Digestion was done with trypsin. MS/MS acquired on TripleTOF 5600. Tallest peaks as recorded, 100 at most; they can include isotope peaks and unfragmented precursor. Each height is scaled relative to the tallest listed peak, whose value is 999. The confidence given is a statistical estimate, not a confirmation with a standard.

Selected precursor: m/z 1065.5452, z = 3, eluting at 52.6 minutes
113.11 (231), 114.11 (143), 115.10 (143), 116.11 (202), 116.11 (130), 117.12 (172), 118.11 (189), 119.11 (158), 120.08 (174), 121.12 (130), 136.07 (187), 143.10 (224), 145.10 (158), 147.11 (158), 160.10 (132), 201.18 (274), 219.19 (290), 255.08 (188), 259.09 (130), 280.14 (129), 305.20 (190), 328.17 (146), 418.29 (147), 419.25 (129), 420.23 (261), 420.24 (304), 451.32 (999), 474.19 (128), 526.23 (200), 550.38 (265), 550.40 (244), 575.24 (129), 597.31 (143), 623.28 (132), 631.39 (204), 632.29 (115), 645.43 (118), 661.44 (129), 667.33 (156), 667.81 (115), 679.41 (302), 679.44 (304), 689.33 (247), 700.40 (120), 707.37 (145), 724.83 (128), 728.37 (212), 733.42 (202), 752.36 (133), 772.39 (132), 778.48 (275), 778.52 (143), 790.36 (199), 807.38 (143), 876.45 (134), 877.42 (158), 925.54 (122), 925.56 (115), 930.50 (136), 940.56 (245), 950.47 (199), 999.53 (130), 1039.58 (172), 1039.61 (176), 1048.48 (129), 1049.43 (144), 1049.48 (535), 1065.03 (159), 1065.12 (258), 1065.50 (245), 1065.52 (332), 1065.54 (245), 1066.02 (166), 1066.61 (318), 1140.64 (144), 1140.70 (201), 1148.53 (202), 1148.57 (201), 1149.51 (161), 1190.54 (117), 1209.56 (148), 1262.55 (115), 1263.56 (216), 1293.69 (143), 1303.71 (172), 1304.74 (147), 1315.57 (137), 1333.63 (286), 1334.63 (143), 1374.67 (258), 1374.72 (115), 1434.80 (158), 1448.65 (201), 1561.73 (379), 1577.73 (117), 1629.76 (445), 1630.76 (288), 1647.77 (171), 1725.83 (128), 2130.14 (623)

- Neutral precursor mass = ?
  Neutral mass: 3193.614 Da; formula: (m/z − 1.00728) × 3.

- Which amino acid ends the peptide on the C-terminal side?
  Lysine (K)

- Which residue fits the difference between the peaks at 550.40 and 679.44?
  Gap of 129.04 observed, consistent with residue mass 129.04 for glutamate (E).

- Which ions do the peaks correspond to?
  y1 +K(itraq8) 451.32, y2 +V 550.40, y3 +E 679.44, y4 +V 778.48, y5 +F 925.56, y6 +N 1039.61, y7 +T 1140.64, y8 +Y 1303.71, b1 +(itraq8)-N 419.25, b6 876.45, b8 +GD 1048.48, b11 +VDA 1333.63, b14 +NLS 1647.77, y16-NH3 2130.14, b5-NH3 772.39, b14-H2O 1629.76, parent 3+ 1065.54, internal YTNF 526.23, Imm-Y 136.07, tag reporter 113.11, tag reporter 114.11, tag reporter 115.10, tag reporter 116.11, tag reporter 116.11, tag reporter 117.12, tag reporter 118.11, tag reporter 119.11, tag reporter 121.12, b11 13C 1334.63, b14-H2O 13C 1630.76

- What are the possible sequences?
  1. (itraq8)-NGPDTSGDVDANLSLMYTNFVEVK(itraq8) (confident)